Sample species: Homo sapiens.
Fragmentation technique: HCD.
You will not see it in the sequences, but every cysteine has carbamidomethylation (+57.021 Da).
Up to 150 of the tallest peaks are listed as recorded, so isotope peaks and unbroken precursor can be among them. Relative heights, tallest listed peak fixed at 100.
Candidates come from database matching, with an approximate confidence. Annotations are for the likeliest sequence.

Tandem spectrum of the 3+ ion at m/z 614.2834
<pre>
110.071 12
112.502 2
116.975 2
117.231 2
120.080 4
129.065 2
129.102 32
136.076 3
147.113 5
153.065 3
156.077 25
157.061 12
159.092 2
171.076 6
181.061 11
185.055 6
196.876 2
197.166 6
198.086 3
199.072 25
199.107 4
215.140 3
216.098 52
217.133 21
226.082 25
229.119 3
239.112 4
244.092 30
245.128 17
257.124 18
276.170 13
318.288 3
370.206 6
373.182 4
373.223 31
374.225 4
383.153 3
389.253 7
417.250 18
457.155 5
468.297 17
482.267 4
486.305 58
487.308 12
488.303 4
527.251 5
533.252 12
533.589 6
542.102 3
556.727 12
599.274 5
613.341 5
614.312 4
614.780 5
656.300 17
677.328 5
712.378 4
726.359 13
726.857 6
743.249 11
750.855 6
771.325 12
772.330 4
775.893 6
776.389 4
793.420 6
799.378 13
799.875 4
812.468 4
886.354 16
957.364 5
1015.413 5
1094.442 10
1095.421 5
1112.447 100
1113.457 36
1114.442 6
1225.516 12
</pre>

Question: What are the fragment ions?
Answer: 156.077 is y1 +H | 257.124 is y2 +T | 129.065 is y2++ | 370.206 is y3 +L | 599.274 is y5 +ND | 656.300 is y6 +G | 771.325 is y7 +D | 886.354 is y8 +D | 1112.447 is y10 +PE | 556.727 is y10++ | 1225.516 is y11 +I | 750.855 is y13++ +FK | 799.378 is y14++ +P | 533.252 is y14+++ | 244.092 is b2 +NE | 239.112 is y2-H2O | 1094.442 is y10-H2O | 1095.421 is y10-NH3 | 226.082 is b2-H2O | 527.251 is b9-NH3++ | 216.098 is a2 | 215.140 is LT internal | 217.133 is PF-CO internal | 229.119 is DL internal | 245.128 is PF internal | 276.170 is FK internal | 373.223 is PFK internal | 389.253 is FKI internal | 457.155 is PEDD internal | 486.305 is PFKI internal | 110.071 is imm. H | 120.080 is imm. F | 374.225 is PFK internal M+1 | 487.308 is PFKI internal M+1 | 533.589 is y14+++ M+1 | 772.330 is y7 M+1 | 799.875 is y14++ M+1 | 1113.457 is y10 M+1

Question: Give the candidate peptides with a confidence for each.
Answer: NEPFKIPEDDGNDLTH
How sure: very high, 99%